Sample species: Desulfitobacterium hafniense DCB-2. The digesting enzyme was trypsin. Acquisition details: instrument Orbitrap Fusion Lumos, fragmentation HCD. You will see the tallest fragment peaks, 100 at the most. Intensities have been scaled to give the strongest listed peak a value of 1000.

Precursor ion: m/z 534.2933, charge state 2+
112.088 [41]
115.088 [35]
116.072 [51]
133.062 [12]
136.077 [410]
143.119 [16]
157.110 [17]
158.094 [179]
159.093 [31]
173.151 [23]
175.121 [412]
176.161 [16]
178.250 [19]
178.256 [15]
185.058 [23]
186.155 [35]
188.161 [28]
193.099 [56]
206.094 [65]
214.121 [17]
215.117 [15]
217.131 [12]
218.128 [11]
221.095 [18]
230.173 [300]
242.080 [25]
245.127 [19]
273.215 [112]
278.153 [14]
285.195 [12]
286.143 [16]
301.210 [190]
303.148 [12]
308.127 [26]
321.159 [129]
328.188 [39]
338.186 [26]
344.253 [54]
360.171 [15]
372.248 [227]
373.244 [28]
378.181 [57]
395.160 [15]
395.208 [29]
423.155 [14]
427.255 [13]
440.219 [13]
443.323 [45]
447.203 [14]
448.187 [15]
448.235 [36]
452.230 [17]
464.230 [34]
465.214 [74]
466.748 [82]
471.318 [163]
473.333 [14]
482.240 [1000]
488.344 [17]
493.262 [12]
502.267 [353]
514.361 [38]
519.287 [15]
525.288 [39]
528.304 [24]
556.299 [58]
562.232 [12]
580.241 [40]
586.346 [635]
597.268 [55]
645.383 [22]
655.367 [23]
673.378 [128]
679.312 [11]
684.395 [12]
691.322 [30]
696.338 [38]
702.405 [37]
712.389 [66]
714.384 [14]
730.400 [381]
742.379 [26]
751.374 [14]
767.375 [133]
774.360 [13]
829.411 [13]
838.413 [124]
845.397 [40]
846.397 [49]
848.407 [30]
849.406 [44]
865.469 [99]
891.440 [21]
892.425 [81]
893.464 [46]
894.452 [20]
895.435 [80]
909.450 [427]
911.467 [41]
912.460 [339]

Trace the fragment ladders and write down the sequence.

The neutral mass is 1066.572 Da for the 2+ precursor at m/z 534.2933.

We read the y series from the C-terminus, starting from water plus a proton (19.018):
y1 175.121: +156.103 = R
y2 338.186: +163.065 = Y
y3 395.208: +57.022 = G
y4 482.240: +87.032 = S
y5 597.268: +115.028 = D
y6 696.338: +99.070 = V
y7 767.375: +71.037 = A
How far from the last y ion to MH+? 300.20 = A with the terminal +229.16

b-ion ladder, read starting at the N-terminus, from a single proton (1.007):
b1 301.210: +300.203 = A with the terminal +229.16
b2 372.248: +71.038 = A
b3 471.318: +99.070 = V
b4 586.346: +115.028 = D
b5 673.378: +87.032 = S
b6 730.400: +57.022 = G
b7 893.464: +163.064 = Y
Final b -> MH+ less water: 156.10 = R

Result: [TMT6plex]-AAVDSGYR, 1066.561 Da (calculated).

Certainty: 0.99
Peak identities:
112.088 R-NH3 immonium
136.077 Y immonium
157.110 y1-H2O
158.094 y1-NH3
175.121 y1
193.099 internal GY-CO
221.095 internal GY
230.173 cleaved tag
273.215 a1
286.143 internal AVD
301.210 b1
308.127 internal SGY
321.159 y2-NH3
338.186 y2
344.253 a2
372.248 b2
378.181 y3-NH3
395.208 y3
423.155 internal DSGY
443.323 a3
464.230 y4-H2O
465.214 y4-NH3
471.318 b3
482.240 y4
525.288 parent-H2O^2
580.241 y5-NH3
586.346 b4
597.268 y5
645.383 a5
655.367 b5-H2O
673.378 b5
679.312 y6-NH3
696.338 y6
702.405 a6
712.389 b6-H2O
730.400 b6
767.375 y7
865.469 a7
893.464 b7